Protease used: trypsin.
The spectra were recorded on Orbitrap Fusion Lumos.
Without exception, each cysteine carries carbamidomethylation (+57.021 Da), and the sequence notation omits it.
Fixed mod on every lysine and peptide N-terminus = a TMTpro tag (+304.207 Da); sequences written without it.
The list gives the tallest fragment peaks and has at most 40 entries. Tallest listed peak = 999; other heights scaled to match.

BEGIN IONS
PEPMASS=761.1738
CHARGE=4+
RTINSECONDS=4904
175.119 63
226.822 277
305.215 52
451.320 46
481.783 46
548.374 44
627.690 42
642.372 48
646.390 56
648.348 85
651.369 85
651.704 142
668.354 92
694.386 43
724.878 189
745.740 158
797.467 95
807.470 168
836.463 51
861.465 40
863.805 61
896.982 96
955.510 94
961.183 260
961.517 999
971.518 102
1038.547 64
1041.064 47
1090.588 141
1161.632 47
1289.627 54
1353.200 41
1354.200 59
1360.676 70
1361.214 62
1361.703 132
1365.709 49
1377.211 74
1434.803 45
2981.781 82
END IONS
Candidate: VSTVRDIEEDKAPADLASTFLR 90%
Calculated mass: 3040.6690 Da | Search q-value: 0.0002 | Measured neutral mass: 3040.666 Da | Residues whose order the peaks leave open: V1-D6, I7-D10, P13-D15, A17-L21
Peak assignments:
ion	m/z
y1	175.119
y6	694.386
y7	807.470
y10	1090.588
y11	1161.632
y12(2+)	797.467
b6(2+)	481.783
b10(2+)	724.878
b11(3+)	627.690
b12(3+)	651.369
b15(3+)	745.740
tag ion	305.215
b12(3+)+i	651.704